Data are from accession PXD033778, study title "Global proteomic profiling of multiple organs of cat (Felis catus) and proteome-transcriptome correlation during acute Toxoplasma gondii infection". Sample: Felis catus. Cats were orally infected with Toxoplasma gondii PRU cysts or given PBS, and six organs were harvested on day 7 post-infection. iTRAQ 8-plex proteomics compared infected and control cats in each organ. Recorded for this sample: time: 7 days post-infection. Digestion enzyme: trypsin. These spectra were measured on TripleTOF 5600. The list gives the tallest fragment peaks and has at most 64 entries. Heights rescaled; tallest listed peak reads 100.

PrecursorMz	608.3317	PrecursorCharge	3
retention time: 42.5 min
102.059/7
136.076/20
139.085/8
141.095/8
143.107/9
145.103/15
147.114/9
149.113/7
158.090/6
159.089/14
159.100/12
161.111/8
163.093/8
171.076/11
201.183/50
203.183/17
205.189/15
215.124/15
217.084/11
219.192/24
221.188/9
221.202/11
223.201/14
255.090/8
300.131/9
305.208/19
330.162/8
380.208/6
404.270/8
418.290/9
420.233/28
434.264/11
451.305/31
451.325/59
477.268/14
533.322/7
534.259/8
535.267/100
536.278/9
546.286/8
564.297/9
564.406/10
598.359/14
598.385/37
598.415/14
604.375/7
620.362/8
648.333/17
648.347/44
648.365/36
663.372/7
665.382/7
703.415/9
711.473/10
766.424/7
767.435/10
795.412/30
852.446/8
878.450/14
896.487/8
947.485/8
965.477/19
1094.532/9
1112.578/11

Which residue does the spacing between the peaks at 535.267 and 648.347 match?
For a gap of 113.080, the match is leucine or isoleucine (L/I), with residue mass 113.084.

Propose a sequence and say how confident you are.
(+304.21)-DDLFTSEIFK(+304.21)
Probability: 90%

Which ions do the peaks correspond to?
y1 451.325, y2 598.385, y3 711.473, b1 420.233, b2 535.267, b3 648.347, b4 795.412, b5-H2O 878.450, b6-H2O 965.477, b7-H2O 1094.532, a3 620.362

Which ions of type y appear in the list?
y1, y2 and y3.

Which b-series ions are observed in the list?
b1, b2, b3 and b4.

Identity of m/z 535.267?
m/z 535.267: b2, the first 2 residues (DD), charge 1+.